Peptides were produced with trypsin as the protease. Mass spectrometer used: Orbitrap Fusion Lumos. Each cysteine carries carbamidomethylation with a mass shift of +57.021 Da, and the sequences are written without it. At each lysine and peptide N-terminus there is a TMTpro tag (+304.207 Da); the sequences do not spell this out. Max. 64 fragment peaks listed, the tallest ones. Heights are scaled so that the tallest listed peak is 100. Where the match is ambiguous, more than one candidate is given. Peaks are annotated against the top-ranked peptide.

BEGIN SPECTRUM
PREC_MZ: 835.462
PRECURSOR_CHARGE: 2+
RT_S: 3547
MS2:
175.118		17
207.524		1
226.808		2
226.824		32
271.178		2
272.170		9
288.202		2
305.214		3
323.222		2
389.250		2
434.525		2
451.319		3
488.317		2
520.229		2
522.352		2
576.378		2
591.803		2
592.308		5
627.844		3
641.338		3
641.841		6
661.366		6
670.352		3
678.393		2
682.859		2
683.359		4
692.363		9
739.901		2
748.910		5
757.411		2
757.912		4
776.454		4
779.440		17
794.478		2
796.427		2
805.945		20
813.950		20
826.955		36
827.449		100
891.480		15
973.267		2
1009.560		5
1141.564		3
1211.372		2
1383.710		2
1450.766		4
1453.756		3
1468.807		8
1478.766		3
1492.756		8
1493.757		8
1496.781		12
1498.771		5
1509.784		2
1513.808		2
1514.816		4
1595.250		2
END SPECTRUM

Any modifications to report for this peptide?
Yes. Modification(s): oxidation to kynurenine on W7.

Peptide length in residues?
Residues: 11.

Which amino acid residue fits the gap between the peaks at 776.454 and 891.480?
The gap comes to 115.026. The residue that fits is aspartate (D), residue mass 115.027.

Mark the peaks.
175.118 = y1 | 288.202 = y2 | 389.250 = y3 | 488.317 = y4 | 678.393 = y5 | 779.440 = y6 | 776.454 = b4 | 891.480 = b5 | 591.803 = b7(2+) | 641.338 = b8(2+) | 271.178 = y2-17 | 661.366 = y5-17 | 682.859 = b9-18(2+) | 1478.766 = b10-17 | 826.955 = precursor-17(2+) | 305.214 = whole tag

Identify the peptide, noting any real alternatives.
SLRDDTW(kyn)VTLR 0.90

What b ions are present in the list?
b4, b5, b7 and b8.

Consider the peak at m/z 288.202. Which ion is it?
The annotation at m/z 288.202 is y2, which stands for the last 2 residues (LR), charge 1+.

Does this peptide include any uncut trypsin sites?
After R3; 1 in total.

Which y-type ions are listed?
y1, y2, y3, y4, y5 and y6.